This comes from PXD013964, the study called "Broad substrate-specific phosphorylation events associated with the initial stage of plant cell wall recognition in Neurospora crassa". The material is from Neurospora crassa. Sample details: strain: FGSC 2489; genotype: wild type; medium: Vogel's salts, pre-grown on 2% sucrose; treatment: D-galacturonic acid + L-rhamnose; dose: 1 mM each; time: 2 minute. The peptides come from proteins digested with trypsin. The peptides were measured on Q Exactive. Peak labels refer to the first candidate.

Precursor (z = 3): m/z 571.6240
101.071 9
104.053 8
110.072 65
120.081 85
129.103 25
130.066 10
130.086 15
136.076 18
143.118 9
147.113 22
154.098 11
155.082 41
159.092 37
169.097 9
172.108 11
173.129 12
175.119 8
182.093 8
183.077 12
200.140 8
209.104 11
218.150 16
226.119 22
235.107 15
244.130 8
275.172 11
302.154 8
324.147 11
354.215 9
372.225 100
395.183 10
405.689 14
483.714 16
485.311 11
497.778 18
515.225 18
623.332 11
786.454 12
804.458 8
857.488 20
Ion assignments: {"147.113": "y1", "218.150": "y2", "275.172": "y3", "372.225": "y4", "485.311": "y5", "786.454": "y8", "857.488": "y9", "497.778": "y10 2+", "129.103": "y1-H2O", "130.086": "y1-NH3", "200.140": "y2-H2O", "354.215": "y4-H2O", "182.093": "b2-H2O", "183.077": "b2-NH3", "515.225": "b5-H2O", "483.714": "b9-H2O 2+", "101.071": "a1", "172.108": "a2", "155.082": "internal PG", "209.104": "internal HA", "226.119": "internal PGA", "302.154": "internal GML", "324.147": "internal WH", "395.183": "internal AWH", "104.053": "immonium M", "110.072": "immonium H", "120.081": "immonium F", "159.092": "immonium W"}
Best candidate: QADFAWHAGMLLPGAK (confidence 99%)
Mods: none; Chemical formula: C79H117N21O20S; Intensity explained: 83%; Observed mass: 1711.850 Da; Order taken from the database: Q1-W6, G9-L11